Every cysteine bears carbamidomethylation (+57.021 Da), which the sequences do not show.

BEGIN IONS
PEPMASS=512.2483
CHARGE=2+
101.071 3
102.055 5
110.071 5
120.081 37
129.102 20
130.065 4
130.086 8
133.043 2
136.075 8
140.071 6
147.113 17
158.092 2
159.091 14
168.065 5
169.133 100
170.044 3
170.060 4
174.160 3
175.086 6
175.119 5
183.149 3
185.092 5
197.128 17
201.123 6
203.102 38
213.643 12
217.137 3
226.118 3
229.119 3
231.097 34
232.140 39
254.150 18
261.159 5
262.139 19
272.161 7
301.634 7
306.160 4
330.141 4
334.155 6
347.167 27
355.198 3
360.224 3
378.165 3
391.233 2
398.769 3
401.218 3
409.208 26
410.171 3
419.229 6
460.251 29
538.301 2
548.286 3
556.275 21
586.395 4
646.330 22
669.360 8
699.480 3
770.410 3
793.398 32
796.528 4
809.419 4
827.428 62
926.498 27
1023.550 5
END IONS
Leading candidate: TEFWLN[Deamidated]GR [99%]
Monoisotopic mass: 1022.4821 Da | Mass error: -0.1 ppm | Matched intensity: 37% | Backbone bonds with an ion: 6 of 7 | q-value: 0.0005 | Neutral mass: 1022.482 Da | Order not shown by the fragments: T1-E2
Fragment matches: 102.055 = imm E, 120.081 = imm F, 158.092 = y1-NH3, 159.091 = imm W, 175.119 = y1, 203.102 = a2, 231.097 = b2, 232.140 = y2, 330.141 = y3-NH3, 347.167 = y3, 378.165 = b3, 460.251 = y4, 646.330 = y5, 793.398 = y6

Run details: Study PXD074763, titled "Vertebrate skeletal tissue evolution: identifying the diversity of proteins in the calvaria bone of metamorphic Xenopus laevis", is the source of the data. The sample was prepared from Xenopus laevis. Sample conditions: material: calvaria bone (frontoparietal); time: stage NF60 (metamorphic tadpole). Proteins were subjected to digestion with trypsin. The instrument in this experiment was Q Exactive HF-X. The software merged each recognised isotope cluster into one peak at charge 1.